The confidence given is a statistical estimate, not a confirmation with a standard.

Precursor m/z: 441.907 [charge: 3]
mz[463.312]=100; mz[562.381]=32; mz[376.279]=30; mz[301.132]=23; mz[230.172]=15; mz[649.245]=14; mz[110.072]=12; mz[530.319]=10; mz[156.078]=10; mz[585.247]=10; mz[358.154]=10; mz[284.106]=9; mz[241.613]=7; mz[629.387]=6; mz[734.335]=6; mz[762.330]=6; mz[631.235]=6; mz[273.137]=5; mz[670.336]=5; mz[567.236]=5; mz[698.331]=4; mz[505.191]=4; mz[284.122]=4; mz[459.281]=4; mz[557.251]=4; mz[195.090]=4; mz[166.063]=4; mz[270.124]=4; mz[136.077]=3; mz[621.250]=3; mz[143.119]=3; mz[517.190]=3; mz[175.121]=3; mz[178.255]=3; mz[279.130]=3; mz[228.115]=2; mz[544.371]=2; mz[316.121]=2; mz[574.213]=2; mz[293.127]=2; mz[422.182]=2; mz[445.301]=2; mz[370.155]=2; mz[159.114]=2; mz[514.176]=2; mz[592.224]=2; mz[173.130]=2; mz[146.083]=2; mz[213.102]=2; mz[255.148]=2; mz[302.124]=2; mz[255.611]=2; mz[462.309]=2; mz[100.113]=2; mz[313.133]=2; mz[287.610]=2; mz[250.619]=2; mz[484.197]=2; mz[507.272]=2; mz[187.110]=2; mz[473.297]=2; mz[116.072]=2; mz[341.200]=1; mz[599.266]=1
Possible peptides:
* YHGM(+15.99)SGIVSK(+229.16) (99%)
Modifications: oxidation on M4 and a TMT 6/10/11-plex tag on K10
Calculated mass: 1322.6856 Da
Matched intensity: 71%
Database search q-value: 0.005
Source protein: tryptophan synthase (Dhaf_0861, B8FX38)
Position in protein: 343-352
Organism: Desulfitobacterium hafniense
Neutral mass: 1322.699 Da
Ions assigned: 376.279 (y1); 463.312 (y2); 562.381 (y3); 301.132 (b2); 358.154 (b3); 505.191 (b4); 592.224 (b5); 649.245 (b6); 762.330 (b7); 445.301 (y2-H2O); 544.371 (y3-H2O); 574.213 (b5-H2O); 287.610 (b5-H2O^2+); 585.247 (b6-CH4SO); 631.235 (b6-H2O); 316.121 (b6-H2O^2+); 698.331 (b7-CH4SO); 273.137 (a2); 621.250 (a6); 734.335 (a7); 159.114 (VS-CO internal); 187.110 (VS internal); 195.090 (HG internal); 110.072 (immonium H); 136.077 (immonium Y); 230.172 (intact tag)

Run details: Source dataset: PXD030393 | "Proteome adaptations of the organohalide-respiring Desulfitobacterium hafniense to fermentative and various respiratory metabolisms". Organism: Desulfitobacterium hafniense DCB-2. The digesting enzyme was trypsin. Fragmentation: HCD; instrument: Orbitrap Fusion Lumos.